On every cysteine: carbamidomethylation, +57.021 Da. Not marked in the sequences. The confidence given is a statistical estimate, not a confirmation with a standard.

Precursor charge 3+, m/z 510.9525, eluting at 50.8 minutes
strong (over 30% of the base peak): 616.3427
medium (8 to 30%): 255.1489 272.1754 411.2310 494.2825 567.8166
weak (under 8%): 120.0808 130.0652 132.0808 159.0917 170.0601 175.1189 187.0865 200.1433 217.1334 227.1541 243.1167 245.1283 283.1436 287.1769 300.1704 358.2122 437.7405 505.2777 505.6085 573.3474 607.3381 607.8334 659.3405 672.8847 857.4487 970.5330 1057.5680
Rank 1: WLPFLSVDRLER
Posterior probability: 99%
Modified residues: none
Molecular formula: C72H111N19O18
Theoretical neutral mass: 1529.8354 Da
Precursor error: +0.1 ppm
Intensity explained: 84%
Bond coverage: 7 of 11
Observed mass: 1529.836 Da
Residues whose order the peaks leave open: S6-D8, R9-E11
Peak annotations: 120.0808 is F immonium, 159.0917 is W immonium, 175.1189 is y1, 217.1334 is internal PF-CO, 245.1283 is internal PF, 272.1754 is a2, 287.1769 is y4++, 300.1704 is b2, 358.2122 is internal LPF, 411.2310 is y10+++, 437.7405 is y7++, 494.2825 is y8++, 505.2777 is precursor-NH3+++, 505.6085 is precursor-NH3+++ 13C, 567.8166 is y9++, 573.3474 is y4, 607.3381 is y10-H2O++, 607.8334 is y10-NH3++, 616.3427 is y10++, 659.3405 is internal PFLSVD, 672.8847 is y11++, 857.4487 is y7-NH3, 970.5330 is y8-NH3

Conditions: The sample: run type: standard. The technique used to fragment the peptides was HCD. Sample: chemically synthesised peptides.